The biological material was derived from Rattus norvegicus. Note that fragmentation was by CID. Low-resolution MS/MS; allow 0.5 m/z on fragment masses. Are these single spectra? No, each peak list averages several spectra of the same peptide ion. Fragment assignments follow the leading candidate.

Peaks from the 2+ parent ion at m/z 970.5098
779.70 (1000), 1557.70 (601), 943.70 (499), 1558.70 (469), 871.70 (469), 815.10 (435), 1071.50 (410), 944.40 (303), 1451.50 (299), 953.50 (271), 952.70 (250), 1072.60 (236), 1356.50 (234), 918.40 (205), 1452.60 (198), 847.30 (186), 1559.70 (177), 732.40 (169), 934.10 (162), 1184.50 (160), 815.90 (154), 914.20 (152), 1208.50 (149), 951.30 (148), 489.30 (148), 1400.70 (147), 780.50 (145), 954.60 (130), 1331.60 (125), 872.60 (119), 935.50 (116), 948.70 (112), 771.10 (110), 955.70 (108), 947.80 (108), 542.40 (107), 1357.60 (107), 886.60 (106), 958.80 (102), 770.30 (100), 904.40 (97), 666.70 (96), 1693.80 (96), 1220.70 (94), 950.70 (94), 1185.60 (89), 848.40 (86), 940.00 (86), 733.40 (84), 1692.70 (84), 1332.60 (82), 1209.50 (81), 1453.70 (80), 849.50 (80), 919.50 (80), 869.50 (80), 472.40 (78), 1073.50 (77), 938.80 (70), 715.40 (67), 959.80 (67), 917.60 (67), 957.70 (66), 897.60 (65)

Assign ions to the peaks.
y4-17 472.40
y4 489.30
y6-17 715.40
y6 732.40
y6 13C 733.40
y13^2+ 779.70
y14^2+ 815.10
y7 847.30
y7 13C 848.40
b8 869.50
y15^2+ 871.70
b16^2+ 897.60
y9 1071.50
y9 13C 1072.60
y10 1184.50
y10 13C 1185.60
b11 1208.50
b11 13C 1209.50
y11 1331.60
y11 13C 1332.60
b13 1451.50
b13 13C 1452.60
y13 1557.70
y13 13C 1558.70
b15 1692.70
b15 13C 1693.80

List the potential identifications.
VVLAPEFLSHDQDQLTK
Match confidence: 0.99

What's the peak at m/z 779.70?
That's y13^2+ at m/z 779.70, in other words the last 13 residues (PEFLSHDQDQLTK), charge 2+.

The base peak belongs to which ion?
Peak m/z 779.70 -> y13^2+: the last 13 residues (PEFLSHDQDQLTK), charge 2+.

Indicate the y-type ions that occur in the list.
y4, y6, y7, y9, y10, y11, y13, y14 and y15.

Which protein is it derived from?
Acyl-coenzyme A synthetase ACSM2, mitochondrial (Acsm2, O70490), residues 509 to 525.